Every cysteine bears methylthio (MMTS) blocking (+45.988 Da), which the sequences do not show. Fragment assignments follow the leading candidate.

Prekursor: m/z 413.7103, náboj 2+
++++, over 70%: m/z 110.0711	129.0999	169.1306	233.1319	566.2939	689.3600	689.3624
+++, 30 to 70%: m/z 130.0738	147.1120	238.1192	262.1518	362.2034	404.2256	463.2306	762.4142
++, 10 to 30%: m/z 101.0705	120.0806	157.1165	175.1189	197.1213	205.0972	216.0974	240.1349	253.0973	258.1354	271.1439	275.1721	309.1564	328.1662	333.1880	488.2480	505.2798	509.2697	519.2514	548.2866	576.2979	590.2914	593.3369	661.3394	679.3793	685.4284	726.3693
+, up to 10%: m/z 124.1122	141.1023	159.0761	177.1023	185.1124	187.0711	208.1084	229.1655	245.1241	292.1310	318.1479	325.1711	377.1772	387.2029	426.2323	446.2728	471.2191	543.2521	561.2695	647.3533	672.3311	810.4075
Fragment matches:
- 147.1120: y1
- 275.1721: y2
- 362.2034: y3
- 509.2697: y4
- 566.2939: y5
- 679.3793: y6
- 318.1479: b3
- 548.2866: y5-H2O
- 488.2480: b5-CH4SO
- 233.1319: a2
- 292.1310: internal-GFS
- 101.0705: imm. Q
- 120.0806: imm. F
Candidates, best first:
* M(+15.99)LGFSQK (prob. 0.99)
Modified residues: oxidation on M1
Calculated mass: 825.4055 Da
Share of listed intensity explained: 27%
Bond coverage: 6 of 6
Observed mass: 825.406 Da
Stretches of unproven order: none

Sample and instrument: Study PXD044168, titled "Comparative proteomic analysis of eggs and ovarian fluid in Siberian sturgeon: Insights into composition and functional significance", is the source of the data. organism=Acipenser baerii. Digestion protease: trypsin. Instrument = Orbitrap Exploris 480.